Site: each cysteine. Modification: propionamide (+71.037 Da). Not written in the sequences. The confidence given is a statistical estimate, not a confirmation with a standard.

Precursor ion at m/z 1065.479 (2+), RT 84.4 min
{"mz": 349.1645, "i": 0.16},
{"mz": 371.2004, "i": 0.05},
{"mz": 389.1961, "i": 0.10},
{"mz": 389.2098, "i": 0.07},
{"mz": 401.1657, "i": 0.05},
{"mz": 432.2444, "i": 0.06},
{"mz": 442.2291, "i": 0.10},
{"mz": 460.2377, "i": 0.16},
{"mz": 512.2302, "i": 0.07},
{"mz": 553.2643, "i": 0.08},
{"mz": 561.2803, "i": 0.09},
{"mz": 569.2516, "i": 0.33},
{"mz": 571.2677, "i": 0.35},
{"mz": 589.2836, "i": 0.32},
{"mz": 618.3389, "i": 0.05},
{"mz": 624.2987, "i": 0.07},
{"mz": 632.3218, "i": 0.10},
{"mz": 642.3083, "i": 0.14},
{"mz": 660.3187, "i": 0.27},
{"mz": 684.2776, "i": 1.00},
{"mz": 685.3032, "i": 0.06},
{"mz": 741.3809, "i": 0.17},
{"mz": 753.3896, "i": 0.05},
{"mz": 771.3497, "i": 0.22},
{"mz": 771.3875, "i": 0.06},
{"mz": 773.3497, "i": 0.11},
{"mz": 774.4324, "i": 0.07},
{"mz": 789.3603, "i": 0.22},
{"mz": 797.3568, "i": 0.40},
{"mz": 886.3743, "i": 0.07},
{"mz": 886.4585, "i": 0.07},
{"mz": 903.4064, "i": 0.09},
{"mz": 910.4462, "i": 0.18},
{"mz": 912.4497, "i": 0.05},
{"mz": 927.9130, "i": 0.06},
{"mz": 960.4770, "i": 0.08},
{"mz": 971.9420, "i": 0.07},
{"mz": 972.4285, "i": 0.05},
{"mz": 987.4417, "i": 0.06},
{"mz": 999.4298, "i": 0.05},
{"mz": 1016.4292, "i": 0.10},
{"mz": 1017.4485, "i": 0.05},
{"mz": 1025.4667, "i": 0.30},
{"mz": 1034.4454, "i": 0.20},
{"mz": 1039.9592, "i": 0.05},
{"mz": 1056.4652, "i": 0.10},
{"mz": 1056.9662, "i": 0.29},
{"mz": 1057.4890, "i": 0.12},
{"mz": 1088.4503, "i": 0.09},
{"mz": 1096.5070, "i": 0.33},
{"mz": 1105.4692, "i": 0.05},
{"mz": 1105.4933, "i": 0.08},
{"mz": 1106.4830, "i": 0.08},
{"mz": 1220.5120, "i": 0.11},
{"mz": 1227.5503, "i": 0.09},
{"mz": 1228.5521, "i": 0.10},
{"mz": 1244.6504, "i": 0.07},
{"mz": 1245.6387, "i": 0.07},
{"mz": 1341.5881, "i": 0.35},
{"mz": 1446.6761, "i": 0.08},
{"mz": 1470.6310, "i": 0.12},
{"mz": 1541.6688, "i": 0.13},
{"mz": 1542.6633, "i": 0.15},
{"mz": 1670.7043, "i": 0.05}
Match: TSSLAEAENMADLIDGYCR (prob. 0.99)
Modifications: only the fixed ones; Matched intensity: 79%; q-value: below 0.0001; From protein: Protein-tyrosine kinase 2-beta (PTK2B, Q14289); Neutral mass: 2128.943 Da; Residues the ladder does not order: T1-S3, C18-R19
Matched peaks: 349.1645 [y2], 389.2098 [b4], 401.1657 [AEAE internal], 432.2444 [a5], 442.2291 [b5-H2O], 460.2377 [b5], 512.2302 [y3], 569.2516 [y4], 571.2677 [b6-H2O], 589.2836 [b6], 632.3218 [a7], 642.3083 [b7-H2O], 660.3187 [b7], 684.2776 [y5], 771.3497 [y13^2+], 789.3603 [b8], 797.3568 [y6], 886.3743 [b9-NH3], 903.4064 [b9], 910.4462 [y7], 927.9130 [y16^2+], 1016.4292 [b10-H2O], 1025.4667 [y8], 1034.4454 [b10], 1056.4652 [precursor-H2O^2+], 1056.9662 [precursor-NH3^2+], 1088.4503 [b11-NH3], 1096.5070 [y9], 1105.4933 [b11], 1220.5120 [b12], 1227.5503 [y10], 1228.5521 [y10 isotope], 1341.5881 [y11], 1446.6761 [b14], 1470.6310 [y12], 1541.6688 [y13], 1542.6633 [y13 isotope], 1670.7043 [y14]

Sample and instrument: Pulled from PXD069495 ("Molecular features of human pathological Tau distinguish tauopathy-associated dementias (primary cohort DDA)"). Material from Homo sapiens was analysed. The protease here was trypsin. Run on timsTOF Pro.